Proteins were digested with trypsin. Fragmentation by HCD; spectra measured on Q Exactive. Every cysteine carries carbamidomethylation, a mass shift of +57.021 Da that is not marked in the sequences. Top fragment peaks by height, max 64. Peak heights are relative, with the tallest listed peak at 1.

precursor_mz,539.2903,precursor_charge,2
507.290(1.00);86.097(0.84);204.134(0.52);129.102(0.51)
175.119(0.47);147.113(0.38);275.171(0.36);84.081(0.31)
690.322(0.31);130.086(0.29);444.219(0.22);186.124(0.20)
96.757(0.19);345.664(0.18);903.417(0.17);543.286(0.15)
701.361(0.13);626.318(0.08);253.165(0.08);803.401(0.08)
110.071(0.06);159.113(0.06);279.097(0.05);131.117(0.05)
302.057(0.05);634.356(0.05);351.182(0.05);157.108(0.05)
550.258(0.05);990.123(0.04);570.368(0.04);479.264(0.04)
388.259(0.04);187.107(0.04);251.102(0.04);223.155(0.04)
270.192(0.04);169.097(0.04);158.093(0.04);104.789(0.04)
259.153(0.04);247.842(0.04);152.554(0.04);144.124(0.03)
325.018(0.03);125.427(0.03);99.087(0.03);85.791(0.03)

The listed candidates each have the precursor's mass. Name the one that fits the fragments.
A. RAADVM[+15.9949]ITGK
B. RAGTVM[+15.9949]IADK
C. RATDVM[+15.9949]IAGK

Answer: C (RATDVM[+15.9949]IAGK).

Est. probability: 0.99
Assigned peaks: imm K-NH3 = 84.081 | imm L/I = 86.097 | y1-H2O+ = 129.102 | y1-NH3+ = 130.086 | y1+ = 147.113 | y2-H2O+ = 186.124 | y2-NH3+ = 187.107 | y2+ = 204.134 | y3+ = 275.171 | b6++ = 345.664 | y4+ = 388.259 | b4+ = 444.219 | precursor-CH4SO++ = 507.290 | b5+ = 543.286 | y6+ = 634.356 | b6+ = 690.322 | b7+ = 803.401